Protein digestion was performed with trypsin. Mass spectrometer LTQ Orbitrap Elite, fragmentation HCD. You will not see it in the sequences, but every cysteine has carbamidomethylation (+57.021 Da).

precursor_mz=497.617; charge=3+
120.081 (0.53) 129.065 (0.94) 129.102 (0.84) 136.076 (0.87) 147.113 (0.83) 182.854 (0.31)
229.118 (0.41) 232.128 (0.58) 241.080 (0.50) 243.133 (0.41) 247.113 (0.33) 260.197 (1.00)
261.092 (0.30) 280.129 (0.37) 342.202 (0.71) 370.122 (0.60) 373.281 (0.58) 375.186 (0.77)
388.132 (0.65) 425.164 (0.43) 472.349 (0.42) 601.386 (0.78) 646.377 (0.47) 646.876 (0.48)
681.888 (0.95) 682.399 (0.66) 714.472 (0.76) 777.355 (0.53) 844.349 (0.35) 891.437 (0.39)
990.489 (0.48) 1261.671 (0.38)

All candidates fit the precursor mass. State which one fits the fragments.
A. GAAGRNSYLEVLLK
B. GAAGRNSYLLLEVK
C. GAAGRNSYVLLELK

The answer is GAAGRNSYLEVLLK, option A. Matched b and y fragment ions: 10 for A, 7 for B and 7 for C.

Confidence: 99%
What each peak is: 129.07 (b2), 129.10 (y1-H2O), 136.08 (immonium Y), 147.11 (y1), 229.12 (EV internal), 243.13 (LE internal), 260.20 (y2), 342.20 (LEV internal), 373.28 (y3), 472.35 (y4), 601.39 (y5), 646.38 (y11²⁺), 646.88 (y11²⁺ M+1), 681.89 (y12²⁺), 714.47 (y6), 777.36 (b8)